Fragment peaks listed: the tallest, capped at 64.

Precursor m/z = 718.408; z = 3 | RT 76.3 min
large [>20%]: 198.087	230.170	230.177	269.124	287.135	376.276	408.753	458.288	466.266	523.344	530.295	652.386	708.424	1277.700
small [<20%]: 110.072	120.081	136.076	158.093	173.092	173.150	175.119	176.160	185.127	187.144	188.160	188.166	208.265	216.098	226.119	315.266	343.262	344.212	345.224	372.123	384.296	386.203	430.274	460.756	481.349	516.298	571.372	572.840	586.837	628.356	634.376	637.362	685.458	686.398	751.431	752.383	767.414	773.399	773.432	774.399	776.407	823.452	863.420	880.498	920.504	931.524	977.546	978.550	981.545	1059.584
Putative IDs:
* (tmt)-NK(tmt)DDQITLDEFK(tmt) - 99%
Chemical formula: C87[13C]12H160N19[15N]3O30 | Monoisotopic mass: 2152.1984 Da | Bonds covered: 10 of 11 | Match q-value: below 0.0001 | Protein match: Visinin-like protein 1 (VSNL1, P62760) | Location: 161-172 | Precursor neutral mass: 2152.202 Da | Order not shown by the fragments: K2-D3
Matched peaks: b4++ (466.27), tag ion (230.17), y1 (376.28), y2 (523.34), b5++ (530.30), b3++ (408.75), y3 (652.39), y4 (767.41), y6 (981.55), b7-H2O++ (628.36), b4 (931.52), imm(F) (120.08), b6++ (586.84), y5 (880.50), b5 (1059.58), y3-H2O (634.38), b1 (344.21), b7++ (637.36)

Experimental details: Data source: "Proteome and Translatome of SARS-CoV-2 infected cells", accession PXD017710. The sample material stems from Homo sapiens. Sample details: run type: fraction series; material: cells; fraction: 3. Enzyme used for proteolysis: trypsin. Which instrument and fragmentation? Q Exactive HF and HCD.